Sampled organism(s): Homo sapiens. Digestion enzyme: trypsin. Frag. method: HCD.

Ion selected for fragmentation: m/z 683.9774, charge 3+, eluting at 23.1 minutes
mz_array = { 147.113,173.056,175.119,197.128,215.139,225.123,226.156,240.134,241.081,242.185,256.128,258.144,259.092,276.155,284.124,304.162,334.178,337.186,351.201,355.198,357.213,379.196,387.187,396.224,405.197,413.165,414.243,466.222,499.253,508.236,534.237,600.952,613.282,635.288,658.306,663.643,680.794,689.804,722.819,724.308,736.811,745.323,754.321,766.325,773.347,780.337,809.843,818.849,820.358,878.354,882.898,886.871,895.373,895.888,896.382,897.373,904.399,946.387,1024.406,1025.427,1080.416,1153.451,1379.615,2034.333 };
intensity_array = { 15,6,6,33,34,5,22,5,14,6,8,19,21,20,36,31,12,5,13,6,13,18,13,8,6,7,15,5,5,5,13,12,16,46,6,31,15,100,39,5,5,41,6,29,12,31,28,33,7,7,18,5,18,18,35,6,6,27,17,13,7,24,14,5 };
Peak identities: y1 +K 147.113; y2 +E 276.155; y3 +E 405.197; y4 +E 534.237; y5 +T 635.288; y6 +M 766.325; y7 +E 895.373; y8 +E 1024.406; y9 +E 1153.451; y11++ +PK 689.804; y12++ +E 754.321; y13++ +E 818.849; y14++ +K 882.898; b1 +(carb)-E 173.056; b3 +IK 414.243; y3-H2O 387.187; y7-NH3 878.354; y11-H2O++ 680.794; y12-H2O++ 745.323; y13-H2O++ 809.843; b3-H2O 396.224; a2 258.144; int(PK) 226.156; int(EE-H2O) 241.081; int(IK) 242.185; int(EE) 259.092; int(EPK-H2O) 337.186; int(EPK) 355.198; int(PKEEE) 613.282
Top candidate: (carb)-EIKEEPKEEEMTEEEK (secure)
PTMs: carbamylation on the N-terminus | Molecular formula: C84H136N20O37S | Monoisotopic mass: 2048.9096 Da | Intensity explained: 53% | Protein match: Transcription elongation regulator 1 (TCERG1, O14776) | Precursor neutral mass: 2048.910 Da | Order not fixed by the main ion series: P6-K7